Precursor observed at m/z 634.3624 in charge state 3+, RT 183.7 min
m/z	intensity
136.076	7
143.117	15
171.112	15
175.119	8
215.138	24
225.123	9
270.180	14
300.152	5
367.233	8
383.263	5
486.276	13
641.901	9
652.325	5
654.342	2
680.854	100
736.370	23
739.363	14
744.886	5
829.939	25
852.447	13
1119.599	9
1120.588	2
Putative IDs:
- AVVIITGQPGILSGGYDLK, fairly confident
Mods: none
Molecular formula: C87H145N21O26
Precursor error: -0.8 ppm
Backbone bonds with an ion: 7 of 18
Protein: Enoyl-CoA hydratase/isomerase family protein (PP_1845, Q88LT2)
Location: 46-64
Protein's organism: Pseudomonas putida
Neutral mass: 1900.065 Da
Residues whose order the peaks leave open: A1-V2, I5-Q8, P9-I11, G14-K19
Interpreted peaks:
136.076	7	immonium Y
143.117	15	a2
171.112	15	b2
175.119	8	n/a
215.138	24	n/a
225.123	9	n/a
270.180	14	b3
300.152	5	n/a
367.233	8	n/a
383.263	5	b4
486.276	13	n/a
641.901	9	n/a
652.325	5	y6
654.342	2	n/a
680.854	100	n/a
736.370	23	n/a
739.363	14	y7
744.886	5	n/a
829.939	25	n/a
852.447	13	y8
1119.599	9	y11
1120.588	2	n/a

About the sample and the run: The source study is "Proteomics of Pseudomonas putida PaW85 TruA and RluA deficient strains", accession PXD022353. The sample comes from Pseudomonas putida KT2440. Conditions of this sample: strain: PaW85 (KT2440 isogenic); material: whole cells; genotype: wild type; medium: M9 glucose + casamino acids; time: mid-log phase. Protease: trypsin. Tandem mass spectra were obtained on LTQ Orbitrap XL.